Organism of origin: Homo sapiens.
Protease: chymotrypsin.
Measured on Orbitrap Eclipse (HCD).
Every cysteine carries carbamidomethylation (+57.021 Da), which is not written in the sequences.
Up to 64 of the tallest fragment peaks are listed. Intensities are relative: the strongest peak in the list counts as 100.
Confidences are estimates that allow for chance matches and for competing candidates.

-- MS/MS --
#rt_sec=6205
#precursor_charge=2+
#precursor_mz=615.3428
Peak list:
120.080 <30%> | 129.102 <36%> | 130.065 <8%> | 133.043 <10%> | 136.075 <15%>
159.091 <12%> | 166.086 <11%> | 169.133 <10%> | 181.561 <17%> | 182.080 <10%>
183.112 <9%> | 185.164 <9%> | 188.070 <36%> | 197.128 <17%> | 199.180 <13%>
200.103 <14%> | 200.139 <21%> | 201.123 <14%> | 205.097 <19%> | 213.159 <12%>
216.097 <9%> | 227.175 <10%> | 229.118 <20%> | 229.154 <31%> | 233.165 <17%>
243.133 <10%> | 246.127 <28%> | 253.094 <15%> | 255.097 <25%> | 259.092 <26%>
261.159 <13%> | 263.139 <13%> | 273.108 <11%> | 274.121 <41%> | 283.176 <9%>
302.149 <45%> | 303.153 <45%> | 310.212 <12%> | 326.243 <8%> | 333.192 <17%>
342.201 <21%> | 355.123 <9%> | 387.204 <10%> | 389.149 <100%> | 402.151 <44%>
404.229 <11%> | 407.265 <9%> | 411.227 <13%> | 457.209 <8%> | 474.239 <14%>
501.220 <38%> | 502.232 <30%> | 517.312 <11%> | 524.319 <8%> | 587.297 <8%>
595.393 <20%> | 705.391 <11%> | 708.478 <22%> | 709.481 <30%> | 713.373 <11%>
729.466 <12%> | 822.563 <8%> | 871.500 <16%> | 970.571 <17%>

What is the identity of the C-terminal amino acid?
Residue: tryptophan (W).

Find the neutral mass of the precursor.
1228.671 Da [(m/z − 1.00728) × 2].

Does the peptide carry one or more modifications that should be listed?
Affirmative: acetylation on the N-terminus.

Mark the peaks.
205.097 = y1 +W, 333.192 = y2 +K, 404.229 = y3 +A, 517.312 = y4 +I, 729.466 = y6 +IV, 273.108 = b2 +[Acetyl]-TE, 402.151 = b3 +E, 501.220 = b4 +V, 713.373 = b6 +IV, 387.204 = y3-NH3, 255.097 = b2-H2O, 159.091 = W immonium

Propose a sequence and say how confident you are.
1. [Acetyl]-TEEVIVIAKW: 99%

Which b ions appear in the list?
b2, b3, b4 and b6.

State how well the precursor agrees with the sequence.
The computed m/z is 615.3424; the error is therefore +0.6 ppm.